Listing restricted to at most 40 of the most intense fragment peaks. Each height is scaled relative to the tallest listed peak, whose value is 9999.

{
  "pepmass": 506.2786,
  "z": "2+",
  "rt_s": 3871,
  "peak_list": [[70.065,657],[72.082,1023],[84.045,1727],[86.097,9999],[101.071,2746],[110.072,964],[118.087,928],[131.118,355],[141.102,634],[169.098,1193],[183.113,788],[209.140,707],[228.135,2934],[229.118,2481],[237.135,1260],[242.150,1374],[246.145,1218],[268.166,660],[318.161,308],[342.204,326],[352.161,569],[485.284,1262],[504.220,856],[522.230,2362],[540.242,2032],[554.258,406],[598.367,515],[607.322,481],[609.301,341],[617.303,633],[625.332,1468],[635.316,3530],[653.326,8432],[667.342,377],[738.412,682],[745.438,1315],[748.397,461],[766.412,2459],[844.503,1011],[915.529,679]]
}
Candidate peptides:
- HVDSTLLQV (near certain)
Modified residues: none
Theoretical neutral mass: 1010.5397 Da
Explained intensity: 80%
Protein match: P protein (OCA2, Q04671)
Organism: Homo sapiens
Neutral mass: 1010.543 Da
Stretches of unproven order: H1-V2, S4-T5
Peak annotations:
m/z 118.087: y_1
m/z 246.145: y_2
m/z 237.135: b_2
m/z 352.161: b_3
m/z 540.242: b_5
m/z 653.326: b_6
m/z 766.412: b_7
m/z 228.135: y_2-H2O
m/z 229.118: y_2-NH3
m/z 342.204: y_3-NH3
m/z 522.230: b_5-H2O
m/z 635.316: b_6-H2O
m/z 318.161: b_6-H2O^2+
m/z 748.397: b_7-H2O
m/z 209.140: a_2
m/z 625.332: a_6
m/z 738.412: a_7
m/z 242.150: int(LQ)
m/z 72.082: immonium V
m/z 84.045: immonium Q-NH3
m/z 86.097: immonium L/I
m/z 101.071: immonium Q
m/z 110.072: immonium H
Likely also present: PAVFIPVNR, 2+, precursor 506.80. Ions: b_2 169.098, b_3 268.166, y_4 485.284, y_5 598.367, y_6 745.438, y_7 844.503

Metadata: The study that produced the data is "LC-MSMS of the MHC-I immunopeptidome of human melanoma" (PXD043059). Organism(s): Homo sapiens. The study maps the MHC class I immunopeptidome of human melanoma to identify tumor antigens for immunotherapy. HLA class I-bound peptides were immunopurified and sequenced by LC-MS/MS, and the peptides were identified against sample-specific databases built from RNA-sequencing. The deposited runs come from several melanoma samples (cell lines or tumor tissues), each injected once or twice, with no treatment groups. Experimental condition: extract: MHC class I immunoprecipitated peptides. Data were acquired on peptides that had not been treated with a protease. The instrument used was orbitrap.